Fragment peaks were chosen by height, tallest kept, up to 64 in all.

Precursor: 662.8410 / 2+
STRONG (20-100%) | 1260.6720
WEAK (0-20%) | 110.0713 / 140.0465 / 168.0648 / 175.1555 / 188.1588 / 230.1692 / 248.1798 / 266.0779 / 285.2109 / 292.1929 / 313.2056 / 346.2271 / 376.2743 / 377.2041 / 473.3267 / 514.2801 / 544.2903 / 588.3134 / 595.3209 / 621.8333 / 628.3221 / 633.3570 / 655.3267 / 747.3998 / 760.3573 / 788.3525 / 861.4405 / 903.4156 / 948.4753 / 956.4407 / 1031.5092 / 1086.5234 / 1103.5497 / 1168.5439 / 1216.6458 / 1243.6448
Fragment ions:
376.27  y1
473.33  y2
633.36  y3
747.40  y4
861.44  y5
948.48  y6
377.20  b1
514.28  b3-64
628.32  b4-64
788.35  b5-64
230.17  cleaved tag
Assignment: [TMT6plex]-M[Oxidation]SNNC[Carbamidomethyl]PK[TMT6plex] [fairly confident]
Chemical formula: C48[13C]8H95N13[15N]2O17S2; Error: -0.5 ppm; Taxon: Nematostella vectensis; Observed mass: 1323.667 Da; Specificity: one end was not made by the enzyme

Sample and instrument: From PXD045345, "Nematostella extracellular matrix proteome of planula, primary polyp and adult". The sample originates from Nematostella vectensis. Conditions of this sample: material: decellularized mesoglea (extracellular matrix). Enzymatic digestion was performed using trypsin. The measurements were made on Q Exactive.